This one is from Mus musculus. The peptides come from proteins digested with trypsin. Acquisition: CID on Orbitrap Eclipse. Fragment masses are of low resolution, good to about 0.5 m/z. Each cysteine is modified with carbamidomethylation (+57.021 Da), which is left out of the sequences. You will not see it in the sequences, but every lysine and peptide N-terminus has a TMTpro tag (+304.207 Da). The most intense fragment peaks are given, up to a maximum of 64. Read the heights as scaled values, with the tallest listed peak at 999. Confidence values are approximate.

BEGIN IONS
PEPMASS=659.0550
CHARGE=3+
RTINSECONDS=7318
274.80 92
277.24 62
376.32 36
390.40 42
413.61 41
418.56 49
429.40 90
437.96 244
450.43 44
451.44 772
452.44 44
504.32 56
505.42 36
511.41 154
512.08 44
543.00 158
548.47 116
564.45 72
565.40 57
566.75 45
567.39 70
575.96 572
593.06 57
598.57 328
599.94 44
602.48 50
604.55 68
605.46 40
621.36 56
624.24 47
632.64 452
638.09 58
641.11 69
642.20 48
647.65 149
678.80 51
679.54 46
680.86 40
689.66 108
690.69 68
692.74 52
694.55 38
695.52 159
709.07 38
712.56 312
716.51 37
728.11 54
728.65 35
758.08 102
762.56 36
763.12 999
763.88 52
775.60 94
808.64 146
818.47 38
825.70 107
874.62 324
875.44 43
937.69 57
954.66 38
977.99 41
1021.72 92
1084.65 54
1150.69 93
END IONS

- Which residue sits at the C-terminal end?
  Lysine [K].

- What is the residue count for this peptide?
  The peptide is 12 residues long.

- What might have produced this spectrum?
  SLVGNVFELNFK, 99%

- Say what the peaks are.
  437.96 b6++ | 451.44 y1 | 452.44 y1 isotope | 511.41 b7++ | 575.96 b8++ | 598.57 y2 | 604.55 b3 | 632.64 b9++ | 689.66 b10++ | 694.55 y3-H2O | 695.52 y3-NH3 | 712.56 y3 | 763.12 b11++ | 775.60 b5 | 808.64 y4-NH3 | 825.70 y4 | 874.62 b6 | 875.44 b6 isotope | 937.69 y5-NH3 | 954.66 y5 | 1021.72 b7 | 1150.69 b8

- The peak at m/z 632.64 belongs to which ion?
  That's b9++ at m/z 632.64, in other words the first 9 residues (SLVGNVFEL), charge 2+.

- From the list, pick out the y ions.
  y1, y2, y3, y4 and y5.

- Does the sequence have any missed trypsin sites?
  Missed sites: 0.

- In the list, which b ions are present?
  b3, b5, b6, b7, b8, b9, b10 and b11.